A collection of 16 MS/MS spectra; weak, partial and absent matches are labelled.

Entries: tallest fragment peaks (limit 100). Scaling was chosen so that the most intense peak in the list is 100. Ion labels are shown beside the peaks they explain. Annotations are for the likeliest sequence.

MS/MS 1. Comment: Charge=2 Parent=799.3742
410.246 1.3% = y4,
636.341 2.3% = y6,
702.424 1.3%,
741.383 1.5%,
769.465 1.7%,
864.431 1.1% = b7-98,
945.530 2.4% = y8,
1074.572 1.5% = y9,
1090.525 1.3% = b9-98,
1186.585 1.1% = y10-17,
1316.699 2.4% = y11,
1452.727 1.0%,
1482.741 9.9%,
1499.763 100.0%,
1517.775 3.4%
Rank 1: NS[Phospho]LEEFR[Label:13C(6)]PEASAR[Label:13C(6)] (fairly confident)

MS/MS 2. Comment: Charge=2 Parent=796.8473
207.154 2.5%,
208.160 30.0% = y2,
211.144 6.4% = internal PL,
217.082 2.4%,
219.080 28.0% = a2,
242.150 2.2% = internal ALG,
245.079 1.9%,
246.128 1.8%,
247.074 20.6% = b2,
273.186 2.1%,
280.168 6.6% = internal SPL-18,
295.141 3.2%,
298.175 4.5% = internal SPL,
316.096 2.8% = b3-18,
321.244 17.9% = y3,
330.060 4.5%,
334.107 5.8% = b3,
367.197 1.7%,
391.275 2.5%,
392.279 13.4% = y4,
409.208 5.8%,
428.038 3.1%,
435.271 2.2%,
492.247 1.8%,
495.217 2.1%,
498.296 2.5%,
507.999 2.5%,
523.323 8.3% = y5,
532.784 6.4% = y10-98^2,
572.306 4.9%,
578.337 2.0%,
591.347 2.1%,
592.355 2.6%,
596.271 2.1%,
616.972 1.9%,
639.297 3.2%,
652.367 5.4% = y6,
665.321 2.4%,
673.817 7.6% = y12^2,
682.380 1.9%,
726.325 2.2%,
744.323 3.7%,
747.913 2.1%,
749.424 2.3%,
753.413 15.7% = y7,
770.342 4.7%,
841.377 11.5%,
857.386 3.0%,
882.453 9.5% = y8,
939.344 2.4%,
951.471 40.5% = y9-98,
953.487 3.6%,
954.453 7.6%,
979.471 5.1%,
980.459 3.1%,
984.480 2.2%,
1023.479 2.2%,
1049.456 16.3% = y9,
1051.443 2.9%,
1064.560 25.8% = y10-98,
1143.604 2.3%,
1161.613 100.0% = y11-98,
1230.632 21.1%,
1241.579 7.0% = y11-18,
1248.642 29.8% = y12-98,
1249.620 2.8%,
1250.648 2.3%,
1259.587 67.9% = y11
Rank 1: DMSPLS[Phospho]ETEMALGK[Label:2H(4)] (confident)

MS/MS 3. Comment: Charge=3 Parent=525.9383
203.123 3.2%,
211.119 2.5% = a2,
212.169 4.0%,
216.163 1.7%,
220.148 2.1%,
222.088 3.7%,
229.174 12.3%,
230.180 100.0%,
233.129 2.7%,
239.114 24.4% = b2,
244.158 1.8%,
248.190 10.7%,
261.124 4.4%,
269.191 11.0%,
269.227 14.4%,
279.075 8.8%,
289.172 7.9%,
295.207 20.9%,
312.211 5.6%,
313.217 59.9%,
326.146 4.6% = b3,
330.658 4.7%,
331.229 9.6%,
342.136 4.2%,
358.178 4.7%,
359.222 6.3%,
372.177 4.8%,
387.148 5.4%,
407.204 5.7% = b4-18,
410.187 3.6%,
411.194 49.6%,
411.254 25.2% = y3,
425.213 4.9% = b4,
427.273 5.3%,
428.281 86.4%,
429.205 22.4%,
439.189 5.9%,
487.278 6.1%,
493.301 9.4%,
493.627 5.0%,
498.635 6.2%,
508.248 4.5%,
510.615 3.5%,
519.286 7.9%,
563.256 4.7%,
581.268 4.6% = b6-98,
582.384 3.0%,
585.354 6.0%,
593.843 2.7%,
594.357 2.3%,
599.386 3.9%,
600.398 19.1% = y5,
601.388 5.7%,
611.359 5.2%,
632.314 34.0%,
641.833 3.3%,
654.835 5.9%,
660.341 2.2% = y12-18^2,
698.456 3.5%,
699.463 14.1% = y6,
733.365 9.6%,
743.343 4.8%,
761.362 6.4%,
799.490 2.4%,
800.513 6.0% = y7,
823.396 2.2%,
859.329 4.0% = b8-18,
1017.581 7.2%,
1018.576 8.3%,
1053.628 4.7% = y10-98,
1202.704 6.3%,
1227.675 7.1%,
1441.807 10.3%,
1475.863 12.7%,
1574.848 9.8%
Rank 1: THSVSS[Phospho]PTVGK[Label:2H(4)]PYK[Label:2H(4)] (leaning); else THSVS[Phospho]SPTVGK[Label:2H(4)]PYK[Label:2H(4)] (doubtful)
The fragments leave the site open.

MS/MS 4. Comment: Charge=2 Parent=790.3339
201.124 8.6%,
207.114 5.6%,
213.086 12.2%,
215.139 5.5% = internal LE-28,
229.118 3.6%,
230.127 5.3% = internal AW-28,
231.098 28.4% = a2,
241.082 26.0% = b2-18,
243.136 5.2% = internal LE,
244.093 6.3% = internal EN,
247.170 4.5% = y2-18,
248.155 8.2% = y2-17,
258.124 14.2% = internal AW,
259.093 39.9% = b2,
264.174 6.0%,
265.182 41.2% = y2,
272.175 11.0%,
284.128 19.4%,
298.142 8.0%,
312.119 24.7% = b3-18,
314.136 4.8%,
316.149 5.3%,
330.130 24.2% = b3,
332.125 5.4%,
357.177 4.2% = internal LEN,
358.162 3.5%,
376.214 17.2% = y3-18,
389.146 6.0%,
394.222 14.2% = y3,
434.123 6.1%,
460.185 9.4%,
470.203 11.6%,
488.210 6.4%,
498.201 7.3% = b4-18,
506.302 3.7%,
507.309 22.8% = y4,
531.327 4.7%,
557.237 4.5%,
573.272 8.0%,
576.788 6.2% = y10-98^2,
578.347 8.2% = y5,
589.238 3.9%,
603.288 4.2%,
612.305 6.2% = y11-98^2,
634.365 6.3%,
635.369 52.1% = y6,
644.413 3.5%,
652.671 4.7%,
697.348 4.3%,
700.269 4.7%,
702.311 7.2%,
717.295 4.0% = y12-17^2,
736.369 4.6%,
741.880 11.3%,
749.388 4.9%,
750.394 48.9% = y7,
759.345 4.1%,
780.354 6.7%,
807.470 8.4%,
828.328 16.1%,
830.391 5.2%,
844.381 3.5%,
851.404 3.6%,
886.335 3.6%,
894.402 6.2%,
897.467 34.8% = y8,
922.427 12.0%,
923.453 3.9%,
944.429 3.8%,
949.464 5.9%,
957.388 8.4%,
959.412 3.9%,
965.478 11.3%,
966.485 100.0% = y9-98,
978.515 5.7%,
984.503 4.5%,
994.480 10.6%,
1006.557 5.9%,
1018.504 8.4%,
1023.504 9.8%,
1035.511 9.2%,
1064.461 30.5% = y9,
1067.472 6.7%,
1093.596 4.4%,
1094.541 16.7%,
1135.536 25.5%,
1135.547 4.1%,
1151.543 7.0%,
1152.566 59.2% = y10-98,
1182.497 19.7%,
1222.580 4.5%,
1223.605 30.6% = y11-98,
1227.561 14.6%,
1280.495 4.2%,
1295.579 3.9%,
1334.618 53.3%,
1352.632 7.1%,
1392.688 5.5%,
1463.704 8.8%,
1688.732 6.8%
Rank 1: EEAWS[Phospho]FDGALENK[Label:2H(4)] (confident)

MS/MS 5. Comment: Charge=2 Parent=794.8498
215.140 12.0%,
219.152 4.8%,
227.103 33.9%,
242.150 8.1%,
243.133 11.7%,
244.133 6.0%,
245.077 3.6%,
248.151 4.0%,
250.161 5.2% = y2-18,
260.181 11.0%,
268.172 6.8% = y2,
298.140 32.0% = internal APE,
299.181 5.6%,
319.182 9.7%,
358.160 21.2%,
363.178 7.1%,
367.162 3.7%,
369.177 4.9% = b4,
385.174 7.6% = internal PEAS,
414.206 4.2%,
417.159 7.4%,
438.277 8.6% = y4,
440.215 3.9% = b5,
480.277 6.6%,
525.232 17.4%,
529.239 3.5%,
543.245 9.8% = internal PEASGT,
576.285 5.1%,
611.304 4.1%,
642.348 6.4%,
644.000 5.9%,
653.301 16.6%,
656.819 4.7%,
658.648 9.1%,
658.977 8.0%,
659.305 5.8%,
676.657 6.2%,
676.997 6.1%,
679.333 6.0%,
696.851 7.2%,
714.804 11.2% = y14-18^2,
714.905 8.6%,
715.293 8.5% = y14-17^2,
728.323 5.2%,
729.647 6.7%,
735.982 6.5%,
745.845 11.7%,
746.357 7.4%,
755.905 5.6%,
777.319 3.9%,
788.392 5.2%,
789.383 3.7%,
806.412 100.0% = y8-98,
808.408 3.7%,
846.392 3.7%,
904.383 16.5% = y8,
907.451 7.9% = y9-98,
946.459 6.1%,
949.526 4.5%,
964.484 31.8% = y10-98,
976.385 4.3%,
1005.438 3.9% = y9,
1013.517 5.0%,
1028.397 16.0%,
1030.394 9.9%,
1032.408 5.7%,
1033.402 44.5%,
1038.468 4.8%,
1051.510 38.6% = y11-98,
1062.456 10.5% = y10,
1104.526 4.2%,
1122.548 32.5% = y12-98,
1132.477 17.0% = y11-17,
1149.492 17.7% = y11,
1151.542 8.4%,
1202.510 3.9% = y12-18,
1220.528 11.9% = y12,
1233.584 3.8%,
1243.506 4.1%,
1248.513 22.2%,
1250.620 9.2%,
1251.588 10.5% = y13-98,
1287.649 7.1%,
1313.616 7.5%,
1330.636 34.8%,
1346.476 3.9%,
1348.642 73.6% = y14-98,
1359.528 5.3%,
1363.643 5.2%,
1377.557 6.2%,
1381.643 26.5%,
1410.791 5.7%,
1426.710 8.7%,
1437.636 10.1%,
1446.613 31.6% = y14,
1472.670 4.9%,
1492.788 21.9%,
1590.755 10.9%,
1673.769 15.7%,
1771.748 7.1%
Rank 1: AAPEASGTPSS[Phospho]DAVSR[Label:13C(6)] (tentative); else AAPEASGTPS[Phospho]SDAVSR[Label:13C(6)] (tentative)
The fragments leave the site open.

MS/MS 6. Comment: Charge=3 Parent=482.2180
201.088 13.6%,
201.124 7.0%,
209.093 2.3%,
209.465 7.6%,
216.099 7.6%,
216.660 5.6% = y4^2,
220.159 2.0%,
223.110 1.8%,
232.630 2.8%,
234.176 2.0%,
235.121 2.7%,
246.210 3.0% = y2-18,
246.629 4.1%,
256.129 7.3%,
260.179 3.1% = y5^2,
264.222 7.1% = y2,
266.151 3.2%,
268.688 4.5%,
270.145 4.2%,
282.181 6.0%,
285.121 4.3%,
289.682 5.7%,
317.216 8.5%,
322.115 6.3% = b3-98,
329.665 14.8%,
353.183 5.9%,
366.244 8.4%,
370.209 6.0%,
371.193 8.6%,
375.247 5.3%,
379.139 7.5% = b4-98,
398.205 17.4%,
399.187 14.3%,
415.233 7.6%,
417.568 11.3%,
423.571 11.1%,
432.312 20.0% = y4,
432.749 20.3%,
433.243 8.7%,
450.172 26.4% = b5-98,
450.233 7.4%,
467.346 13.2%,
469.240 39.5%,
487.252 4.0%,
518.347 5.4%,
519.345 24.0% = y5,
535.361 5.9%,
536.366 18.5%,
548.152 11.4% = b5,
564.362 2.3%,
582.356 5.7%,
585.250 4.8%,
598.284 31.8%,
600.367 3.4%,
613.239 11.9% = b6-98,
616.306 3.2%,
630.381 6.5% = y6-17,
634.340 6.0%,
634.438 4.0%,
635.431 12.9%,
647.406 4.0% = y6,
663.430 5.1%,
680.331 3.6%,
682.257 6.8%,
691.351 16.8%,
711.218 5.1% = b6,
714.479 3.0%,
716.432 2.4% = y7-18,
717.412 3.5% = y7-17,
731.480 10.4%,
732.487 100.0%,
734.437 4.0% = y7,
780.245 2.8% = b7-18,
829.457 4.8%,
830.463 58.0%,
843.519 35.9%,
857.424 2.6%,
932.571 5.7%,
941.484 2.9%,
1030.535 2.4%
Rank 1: S[Phospho]DHGAYSQSPAIK[Label:2H(4)] (confident)

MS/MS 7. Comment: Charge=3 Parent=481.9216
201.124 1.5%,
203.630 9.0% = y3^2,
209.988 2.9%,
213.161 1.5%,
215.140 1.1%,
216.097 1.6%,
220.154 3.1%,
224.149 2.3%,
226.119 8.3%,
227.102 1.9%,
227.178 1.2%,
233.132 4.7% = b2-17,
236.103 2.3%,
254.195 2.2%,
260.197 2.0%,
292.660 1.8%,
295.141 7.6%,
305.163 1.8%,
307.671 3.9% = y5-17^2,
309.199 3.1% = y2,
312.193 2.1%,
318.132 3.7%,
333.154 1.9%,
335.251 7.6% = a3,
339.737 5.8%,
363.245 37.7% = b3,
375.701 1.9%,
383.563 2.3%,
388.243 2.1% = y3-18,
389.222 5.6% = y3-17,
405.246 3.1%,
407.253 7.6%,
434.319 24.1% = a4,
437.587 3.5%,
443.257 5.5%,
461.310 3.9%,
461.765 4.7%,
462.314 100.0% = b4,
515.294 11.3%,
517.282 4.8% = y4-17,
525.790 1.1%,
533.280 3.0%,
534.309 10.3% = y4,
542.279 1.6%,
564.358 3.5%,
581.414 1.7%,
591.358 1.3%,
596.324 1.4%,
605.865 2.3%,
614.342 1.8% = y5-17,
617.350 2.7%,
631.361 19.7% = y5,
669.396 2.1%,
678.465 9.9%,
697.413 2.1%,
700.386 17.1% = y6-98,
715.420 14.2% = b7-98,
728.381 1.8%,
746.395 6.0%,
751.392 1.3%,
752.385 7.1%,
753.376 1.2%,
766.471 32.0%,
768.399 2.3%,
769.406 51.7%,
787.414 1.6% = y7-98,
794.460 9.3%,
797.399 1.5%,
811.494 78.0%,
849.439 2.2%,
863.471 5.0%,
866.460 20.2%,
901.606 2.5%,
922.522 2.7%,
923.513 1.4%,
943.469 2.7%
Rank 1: R[Label:13C(6)]SIVPSS[Phospho]PQPQR[Label:13C(6)] (leaning); else R[Label:13C(6)]SIVPS[Phospho]SPQPQR[Label:13C(6)] (doubtful)
The fragments leave the site open.

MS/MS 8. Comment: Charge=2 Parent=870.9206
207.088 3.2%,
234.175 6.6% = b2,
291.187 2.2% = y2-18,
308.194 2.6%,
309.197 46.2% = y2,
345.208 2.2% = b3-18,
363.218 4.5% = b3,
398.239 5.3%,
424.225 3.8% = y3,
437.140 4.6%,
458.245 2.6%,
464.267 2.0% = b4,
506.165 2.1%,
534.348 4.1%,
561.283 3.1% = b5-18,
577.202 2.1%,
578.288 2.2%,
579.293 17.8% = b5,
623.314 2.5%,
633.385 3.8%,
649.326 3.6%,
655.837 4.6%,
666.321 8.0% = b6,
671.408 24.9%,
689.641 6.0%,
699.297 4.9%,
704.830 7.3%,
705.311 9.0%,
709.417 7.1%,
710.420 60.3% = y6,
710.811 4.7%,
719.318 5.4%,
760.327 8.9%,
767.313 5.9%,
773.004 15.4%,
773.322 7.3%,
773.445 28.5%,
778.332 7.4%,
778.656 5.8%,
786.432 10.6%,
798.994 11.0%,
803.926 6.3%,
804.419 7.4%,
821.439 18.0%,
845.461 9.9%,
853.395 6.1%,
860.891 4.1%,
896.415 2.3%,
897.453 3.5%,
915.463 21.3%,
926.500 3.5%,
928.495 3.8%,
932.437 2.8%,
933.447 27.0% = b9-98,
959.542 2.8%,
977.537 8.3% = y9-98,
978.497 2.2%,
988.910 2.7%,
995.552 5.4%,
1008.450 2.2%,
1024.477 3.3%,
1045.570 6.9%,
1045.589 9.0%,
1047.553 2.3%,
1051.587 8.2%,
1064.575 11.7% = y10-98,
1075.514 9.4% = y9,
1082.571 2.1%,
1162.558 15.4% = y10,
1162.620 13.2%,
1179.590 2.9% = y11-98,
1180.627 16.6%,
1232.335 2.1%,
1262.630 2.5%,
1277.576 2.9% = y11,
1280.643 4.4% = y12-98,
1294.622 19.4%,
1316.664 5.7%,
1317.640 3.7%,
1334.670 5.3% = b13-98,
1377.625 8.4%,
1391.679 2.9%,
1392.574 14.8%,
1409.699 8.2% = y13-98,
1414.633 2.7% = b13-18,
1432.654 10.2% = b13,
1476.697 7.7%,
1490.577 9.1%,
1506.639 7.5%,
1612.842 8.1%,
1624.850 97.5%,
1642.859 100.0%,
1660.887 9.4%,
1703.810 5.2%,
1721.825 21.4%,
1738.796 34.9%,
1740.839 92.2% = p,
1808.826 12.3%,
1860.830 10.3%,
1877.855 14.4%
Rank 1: TK[Label:2H(4)]ETDSPST[Phospho]PGK[Label:2H(4)]DQR[Label:13C(6)] (leaning); else TK[Label:2H(4)]ETDSPS[Phospho]TPGK[Label:2H(4)]DQR[Label:13C(6)] (doubtful)
The fragments leave the site open.

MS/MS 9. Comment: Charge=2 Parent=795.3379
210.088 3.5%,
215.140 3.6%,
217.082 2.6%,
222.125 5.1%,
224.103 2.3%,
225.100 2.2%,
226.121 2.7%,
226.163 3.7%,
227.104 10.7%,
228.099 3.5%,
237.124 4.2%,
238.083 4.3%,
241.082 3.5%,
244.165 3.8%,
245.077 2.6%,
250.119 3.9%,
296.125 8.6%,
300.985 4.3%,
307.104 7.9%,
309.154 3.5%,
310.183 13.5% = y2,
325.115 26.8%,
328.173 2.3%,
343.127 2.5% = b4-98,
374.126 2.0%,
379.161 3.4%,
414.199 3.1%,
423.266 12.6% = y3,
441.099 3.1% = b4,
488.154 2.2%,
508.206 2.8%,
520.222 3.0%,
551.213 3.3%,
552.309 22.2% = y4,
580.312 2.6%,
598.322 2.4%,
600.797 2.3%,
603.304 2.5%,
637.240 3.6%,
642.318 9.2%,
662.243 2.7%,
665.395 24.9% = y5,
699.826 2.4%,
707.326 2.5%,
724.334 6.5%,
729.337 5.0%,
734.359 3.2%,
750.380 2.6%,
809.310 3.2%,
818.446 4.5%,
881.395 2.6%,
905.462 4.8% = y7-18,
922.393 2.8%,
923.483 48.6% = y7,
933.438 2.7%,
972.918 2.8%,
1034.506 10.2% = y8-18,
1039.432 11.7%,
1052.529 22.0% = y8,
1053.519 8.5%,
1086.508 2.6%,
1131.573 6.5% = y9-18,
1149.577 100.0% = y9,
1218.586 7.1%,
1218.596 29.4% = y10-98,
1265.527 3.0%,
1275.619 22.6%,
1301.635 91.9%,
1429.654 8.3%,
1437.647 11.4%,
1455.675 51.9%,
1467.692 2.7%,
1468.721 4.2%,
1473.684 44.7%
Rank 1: DGTS[Phospho]PEEEIEIER[Label:13C(6)] (fairly confident)

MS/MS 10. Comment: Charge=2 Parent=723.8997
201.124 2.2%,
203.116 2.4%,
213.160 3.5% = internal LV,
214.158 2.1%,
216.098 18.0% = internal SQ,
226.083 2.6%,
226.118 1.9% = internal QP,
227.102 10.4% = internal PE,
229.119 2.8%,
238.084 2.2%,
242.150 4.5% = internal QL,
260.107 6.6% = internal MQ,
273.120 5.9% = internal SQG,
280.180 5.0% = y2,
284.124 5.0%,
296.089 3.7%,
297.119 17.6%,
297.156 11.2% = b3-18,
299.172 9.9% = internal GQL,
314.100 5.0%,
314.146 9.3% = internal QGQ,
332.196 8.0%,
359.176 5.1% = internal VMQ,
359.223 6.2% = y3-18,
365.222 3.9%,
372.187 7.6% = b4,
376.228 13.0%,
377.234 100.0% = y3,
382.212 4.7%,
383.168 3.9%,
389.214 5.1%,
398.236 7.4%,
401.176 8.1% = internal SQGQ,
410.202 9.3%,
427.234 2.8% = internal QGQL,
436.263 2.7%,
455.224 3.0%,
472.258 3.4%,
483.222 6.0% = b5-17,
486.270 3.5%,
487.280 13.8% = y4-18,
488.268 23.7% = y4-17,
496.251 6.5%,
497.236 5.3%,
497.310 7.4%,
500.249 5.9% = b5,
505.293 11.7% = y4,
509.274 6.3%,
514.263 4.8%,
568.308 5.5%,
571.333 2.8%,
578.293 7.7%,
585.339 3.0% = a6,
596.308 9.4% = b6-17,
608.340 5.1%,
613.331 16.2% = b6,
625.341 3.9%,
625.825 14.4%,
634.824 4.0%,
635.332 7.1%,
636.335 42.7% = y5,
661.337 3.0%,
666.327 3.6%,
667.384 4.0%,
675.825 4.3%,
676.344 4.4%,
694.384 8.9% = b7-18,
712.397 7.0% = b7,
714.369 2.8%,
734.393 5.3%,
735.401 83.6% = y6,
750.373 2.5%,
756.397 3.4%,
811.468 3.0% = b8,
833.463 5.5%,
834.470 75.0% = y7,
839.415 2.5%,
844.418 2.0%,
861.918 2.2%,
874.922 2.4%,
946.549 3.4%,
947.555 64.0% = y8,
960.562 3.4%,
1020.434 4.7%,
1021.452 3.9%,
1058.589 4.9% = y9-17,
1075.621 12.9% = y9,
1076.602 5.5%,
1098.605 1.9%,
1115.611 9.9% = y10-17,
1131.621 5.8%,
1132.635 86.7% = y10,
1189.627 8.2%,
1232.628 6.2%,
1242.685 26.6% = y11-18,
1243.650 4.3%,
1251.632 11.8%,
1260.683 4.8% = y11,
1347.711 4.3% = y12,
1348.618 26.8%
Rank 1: VSQGQLVVMQPEK[Label:2H(4)] (confident)

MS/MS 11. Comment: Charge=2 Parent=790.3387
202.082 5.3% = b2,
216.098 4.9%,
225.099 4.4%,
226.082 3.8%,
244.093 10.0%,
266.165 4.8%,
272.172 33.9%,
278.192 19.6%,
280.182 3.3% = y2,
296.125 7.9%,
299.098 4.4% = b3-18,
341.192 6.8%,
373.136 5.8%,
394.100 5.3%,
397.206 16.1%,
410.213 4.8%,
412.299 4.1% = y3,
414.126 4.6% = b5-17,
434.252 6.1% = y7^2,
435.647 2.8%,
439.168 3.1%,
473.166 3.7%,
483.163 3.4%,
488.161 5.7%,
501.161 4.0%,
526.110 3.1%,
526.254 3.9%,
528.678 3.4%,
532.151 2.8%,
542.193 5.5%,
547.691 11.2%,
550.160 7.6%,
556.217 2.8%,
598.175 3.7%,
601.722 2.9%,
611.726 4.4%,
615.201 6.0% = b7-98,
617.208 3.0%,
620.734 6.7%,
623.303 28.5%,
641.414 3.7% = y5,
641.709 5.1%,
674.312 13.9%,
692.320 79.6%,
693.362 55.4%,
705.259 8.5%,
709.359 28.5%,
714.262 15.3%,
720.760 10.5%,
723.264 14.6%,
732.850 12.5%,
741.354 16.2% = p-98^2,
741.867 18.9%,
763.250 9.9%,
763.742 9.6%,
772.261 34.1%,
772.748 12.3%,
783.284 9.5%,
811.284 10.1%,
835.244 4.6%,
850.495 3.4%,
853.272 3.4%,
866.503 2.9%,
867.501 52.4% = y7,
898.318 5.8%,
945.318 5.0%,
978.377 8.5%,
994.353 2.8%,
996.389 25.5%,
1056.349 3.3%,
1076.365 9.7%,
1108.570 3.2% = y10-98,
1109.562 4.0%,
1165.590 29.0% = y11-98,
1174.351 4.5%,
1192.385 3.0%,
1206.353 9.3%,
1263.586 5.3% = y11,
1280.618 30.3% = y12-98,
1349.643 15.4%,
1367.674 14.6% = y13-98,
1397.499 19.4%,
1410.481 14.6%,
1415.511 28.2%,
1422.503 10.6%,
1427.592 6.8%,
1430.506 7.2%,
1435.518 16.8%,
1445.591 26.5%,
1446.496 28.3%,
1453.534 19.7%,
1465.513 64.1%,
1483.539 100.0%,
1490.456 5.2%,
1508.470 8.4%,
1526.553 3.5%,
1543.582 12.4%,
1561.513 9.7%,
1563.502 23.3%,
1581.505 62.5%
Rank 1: NSDGGS[Phospho]DPETQK[Label:2H(4)]EK[Label:2H(4)] (fairly confident)

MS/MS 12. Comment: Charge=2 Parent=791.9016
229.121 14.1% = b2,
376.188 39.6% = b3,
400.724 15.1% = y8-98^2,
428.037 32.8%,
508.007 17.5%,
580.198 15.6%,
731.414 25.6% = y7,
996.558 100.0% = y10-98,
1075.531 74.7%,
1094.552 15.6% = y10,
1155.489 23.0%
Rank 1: IDFIPVS[Phospho]PAPSPTR[Label:13C(6)] (fairly confident)

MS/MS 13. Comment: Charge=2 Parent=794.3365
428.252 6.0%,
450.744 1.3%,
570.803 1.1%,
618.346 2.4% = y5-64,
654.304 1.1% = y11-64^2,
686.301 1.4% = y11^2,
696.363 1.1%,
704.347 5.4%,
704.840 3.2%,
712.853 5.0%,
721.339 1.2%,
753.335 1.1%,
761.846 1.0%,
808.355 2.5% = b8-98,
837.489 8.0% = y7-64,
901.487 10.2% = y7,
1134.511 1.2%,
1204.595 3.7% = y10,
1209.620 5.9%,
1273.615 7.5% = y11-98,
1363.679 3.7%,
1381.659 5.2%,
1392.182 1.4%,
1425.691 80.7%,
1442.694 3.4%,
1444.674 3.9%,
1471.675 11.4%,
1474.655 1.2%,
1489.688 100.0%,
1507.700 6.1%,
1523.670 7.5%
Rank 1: TDS[Phospho]TSDGR[Label:13C(6)]PAWM[Oxidation]R[Label:13C(6)] (leaning)

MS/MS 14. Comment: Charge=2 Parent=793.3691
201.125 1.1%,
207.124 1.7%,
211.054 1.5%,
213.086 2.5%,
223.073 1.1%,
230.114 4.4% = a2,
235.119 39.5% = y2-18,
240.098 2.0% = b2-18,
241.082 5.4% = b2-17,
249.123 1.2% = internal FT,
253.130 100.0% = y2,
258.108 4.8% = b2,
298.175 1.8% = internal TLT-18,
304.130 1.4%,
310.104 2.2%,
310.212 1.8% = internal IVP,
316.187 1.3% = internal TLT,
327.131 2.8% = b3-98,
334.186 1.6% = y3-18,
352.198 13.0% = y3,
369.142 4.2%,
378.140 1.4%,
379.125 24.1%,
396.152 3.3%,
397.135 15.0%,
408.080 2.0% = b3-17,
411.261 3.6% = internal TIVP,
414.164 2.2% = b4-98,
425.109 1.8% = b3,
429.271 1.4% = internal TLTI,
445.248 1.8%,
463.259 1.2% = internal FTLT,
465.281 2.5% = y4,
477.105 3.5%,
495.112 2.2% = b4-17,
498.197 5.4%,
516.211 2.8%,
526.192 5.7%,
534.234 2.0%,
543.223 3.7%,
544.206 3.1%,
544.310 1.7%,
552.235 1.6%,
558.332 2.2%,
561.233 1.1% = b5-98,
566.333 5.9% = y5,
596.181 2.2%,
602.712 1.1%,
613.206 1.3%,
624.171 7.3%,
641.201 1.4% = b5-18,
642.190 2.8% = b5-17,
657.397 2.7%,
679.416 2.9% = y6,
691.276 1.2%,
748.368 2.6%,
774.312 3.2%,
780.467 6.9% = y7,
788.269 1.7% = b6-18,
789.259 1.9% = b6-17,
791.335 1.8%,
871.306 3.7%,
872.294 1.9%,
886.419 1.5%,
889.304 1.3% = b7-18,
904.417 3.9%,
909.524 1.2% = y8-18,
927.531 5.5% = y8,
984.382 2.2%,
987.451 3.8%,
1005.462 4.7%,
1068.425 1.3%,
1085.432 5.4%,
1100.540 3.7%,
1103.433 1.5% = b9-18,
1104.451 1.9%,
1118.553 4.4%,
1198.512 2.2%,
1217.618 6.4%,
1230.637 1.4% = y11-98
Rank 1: QES[Phospho]SFFTLTIVPH (confident)

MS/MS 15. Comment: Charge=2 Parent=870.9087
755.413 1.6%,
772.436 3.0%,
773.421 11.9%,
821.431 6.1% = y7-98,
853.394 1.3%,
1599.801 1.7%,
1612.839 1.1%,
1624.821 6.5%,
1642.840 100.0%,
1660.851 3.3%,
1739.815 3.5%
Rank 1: ALSR[Label:13C(6)]QEMQEVQS[Phospho]SR[Label:13C(6)] (doubtful); else ALSR[Label:13C(6)]QEMQEVQSS[Phospho]R[Label:13C(6)] (doubtful); else ALS[Phospho]R[Label:13C(6)]QEMQEVQSSR[Label:13C(6)] (doubtful)
The fragments leave the site open.

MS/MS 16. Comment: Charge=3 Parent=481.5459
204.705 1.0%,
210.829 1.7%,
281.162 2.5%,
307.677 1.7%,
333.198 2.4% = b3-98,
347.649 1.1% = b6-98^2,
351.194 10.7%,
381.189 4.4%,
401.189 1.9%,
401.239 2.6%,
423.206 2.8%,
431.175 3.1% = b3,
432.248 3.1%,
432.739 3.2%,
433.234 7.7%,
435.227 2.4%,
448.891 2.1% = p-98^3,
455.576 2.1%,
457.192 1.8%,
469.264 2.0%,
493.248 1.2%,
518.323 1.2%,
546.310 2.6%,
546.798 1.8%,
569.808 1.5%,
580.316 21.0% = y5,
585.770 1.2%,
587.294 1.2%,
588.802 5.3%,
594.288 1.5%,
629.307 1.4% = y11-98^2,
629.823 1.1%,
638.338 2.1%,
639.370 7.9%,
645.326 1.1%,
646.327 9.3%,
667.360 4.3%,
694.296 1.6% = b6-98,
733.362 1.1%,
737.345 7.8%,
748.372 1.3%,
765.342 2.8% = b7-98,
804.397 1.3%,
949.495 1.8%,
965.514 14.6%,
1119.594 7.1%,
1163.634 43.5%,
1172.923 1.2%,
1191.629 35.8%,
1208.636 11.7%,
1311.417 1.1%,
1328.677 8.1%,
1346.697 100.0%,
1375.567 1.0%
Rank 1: SR[Label:13C(6)]T[Phospho]PPS[Phospho]APSQSR[Label:13C(6)] (tentative); else S[Phospho]R[Label:13C(6)]TPPS[Phospho]APSQSR[Label:13C(6)] (doubtful)
The fragments leave the site open.

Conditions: Sample species: Homo sapiens. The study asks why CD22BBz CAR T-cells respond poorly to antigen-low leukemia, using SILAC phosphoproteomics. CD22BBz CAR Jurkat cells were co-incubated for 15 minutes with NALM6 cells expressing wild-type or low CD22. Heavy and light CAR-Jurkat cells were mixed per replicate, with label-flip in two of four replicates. Digest: trypsin. Run on Q Exactive HF-X. Fragments with a clear isotope pattern were recalculated as singly charged ions.